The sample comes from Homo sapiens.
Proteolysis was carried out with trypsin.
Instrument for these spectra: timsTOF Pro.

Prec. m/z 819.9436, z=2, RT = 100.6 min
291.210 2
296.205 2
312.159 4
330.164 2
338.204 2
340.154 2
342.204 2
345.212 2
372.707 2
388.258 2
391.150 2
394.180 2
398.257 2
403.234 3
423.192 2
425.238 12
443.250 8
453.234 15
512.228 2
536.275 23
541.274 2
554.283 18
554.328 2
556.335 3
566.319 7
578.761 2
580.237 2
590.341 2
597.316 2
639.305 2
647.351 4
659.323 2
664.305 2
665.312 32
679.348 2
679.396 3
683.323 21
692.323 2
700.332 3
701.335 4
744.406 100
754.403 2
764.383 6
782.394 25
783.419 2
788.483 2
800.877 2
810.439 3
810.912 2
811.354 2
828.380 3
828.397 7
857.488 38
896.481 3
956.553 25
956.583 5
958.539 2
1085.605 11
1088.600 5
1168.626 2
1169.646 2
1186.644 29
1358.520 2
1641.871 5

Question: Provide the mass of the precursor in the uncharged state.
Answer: Taking the proton mass 1.00728 off the m/z and then multiplying by 2 gives 1637.873 Da.

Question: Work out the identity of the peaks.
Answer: 312.159 a(3); 330.164 int. TEV; 340.154 b(3); 342.204 int. EVI; 403.234 y(3); 425.238 a(4); 443.250 int. EVIT; 453.234 b(4); 536.275 b(5)-H2O; 554.283 b(5); 647.351 y(5); 665.312 b(6)-H2O; 683.323 b(6); 744.406 y(6); 754.403 a(7); 764.383 b(7)-H2O; 782.394 b(7); 857.488 y(7); 956.553 y(8); 1085.605 y(9); 1168.626 y(10)-H2O; 1186.644 y(10)

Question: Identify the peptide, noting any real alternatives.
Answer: [Gln->pyro-Glu]-QEVITEVIPMLEVR
Confidence: confident, 99%